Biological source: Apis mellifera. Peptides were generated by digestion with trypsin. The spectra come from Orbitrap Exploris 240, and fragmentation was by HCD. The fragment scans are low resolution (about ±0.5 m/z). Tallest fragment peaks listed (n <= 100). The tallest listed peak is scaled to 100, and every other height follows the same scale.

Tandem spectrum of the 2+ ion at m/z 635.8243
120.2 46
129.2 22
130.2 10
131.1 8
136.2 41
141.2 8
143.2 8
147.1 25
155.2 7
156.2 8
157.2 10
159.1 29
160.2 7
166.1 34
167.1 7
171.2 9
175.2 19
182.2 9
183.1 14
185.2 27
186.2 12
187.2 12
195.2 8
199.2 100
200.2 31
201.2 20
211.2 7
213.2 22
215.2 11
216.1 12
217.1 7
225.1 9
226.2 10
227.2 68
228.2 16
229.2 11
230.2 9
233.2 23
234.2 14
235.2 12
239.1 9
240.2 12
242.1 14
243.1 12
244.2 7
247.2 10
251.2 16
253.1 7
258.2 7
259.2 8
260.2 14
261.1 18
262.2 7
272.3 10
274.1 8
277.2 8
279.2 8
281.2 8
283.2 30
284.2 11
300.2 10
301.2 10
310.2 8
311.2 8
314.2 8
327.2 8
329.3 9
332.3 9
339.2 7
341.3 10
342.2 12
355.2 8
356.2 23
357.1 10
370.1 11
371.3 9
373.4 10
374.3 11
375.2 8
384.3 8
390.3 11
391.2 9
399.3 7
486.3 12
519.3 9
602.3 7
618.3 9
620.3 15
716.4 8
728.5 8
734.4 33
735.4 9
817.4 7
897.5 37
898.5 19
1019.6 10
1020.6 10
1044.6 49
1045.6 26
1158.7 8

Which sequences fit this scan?
1. ILFYNTETNR, 99%

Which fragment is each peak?
- y1+, 175.2
- y3+, 390.3
- y4+, 519.3
- y5+, 620.3
- y6+, 734.4
- y7+, 897.5
- y8+, 1044.6
- b2+, 227.2
- b3+, 374.3
- y1-H2O+, 157.2
- y5-H2O+, 602.3
- y6-H2O+, 716.4
- b3-H2O+, 356.2
- a2+, 199.2
- imm. F, 120.2
- imm. Y, 136.2
- y7+ iso1, 898.5
- y8+ iso1, 1045.6

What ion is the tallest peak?
m/z 199.2 is due to a2+, that is, the first 2 residues (IL), charge 1+, minus CO.

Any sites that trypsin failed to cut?
Zero.